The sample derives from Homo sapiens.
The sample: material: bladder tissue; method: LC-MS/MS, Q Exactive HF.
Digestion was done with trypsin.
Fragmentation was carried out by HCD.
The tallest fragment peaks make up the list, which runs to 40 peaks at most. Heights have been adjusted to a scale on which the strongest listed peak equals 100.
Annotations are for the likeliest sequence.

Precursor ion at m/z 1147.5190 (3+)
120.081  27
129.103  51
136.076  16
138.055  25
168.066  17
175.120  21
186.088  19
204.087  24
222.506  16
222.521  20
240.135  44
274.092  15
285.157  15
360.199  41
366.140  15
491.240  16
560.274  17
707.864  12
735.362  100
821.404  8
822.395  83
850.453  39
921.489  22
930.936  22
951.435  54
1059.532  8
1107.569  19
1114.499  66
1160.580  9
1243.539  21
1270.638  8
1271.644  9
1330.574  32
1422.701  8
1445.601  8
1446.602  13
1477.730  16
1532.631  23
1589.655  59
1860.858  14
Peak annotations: 735.362 -> y7, 822.395 -> y8, 1114.499 -> y10, 1589.655 -> y15, 951.435 -> y9, 240.135 -> b2-H2O, 360.199 -> y4, 1330.574 -> y12, 120.081 -> immonium F, 1532.631 -> y14, 175.120 -> y1, 1243.539 -> y11, 186.088 -> int. NA, 560.274 -> int. PSFID, 491.240 -> y5, 136.076 -> immonium Y, 1446.602 -> y13 13C, 1160.580 -> b10, 1059.532 -> b9, 1445.601 -> y13
Best candidate: EKPSFIDLETFNAGSDVGSDSEYESPFMGGAR with an M+1 precursor (85%)
Share of listed intensity explained: 64%
Bond coverage: 14 of 31
Species: Homo sapiens
Neutral mass: 3439.535 Da (M+1 peak)
Stretches of unproven order: E1-E9, F11-V17, P26-F27, G29-A31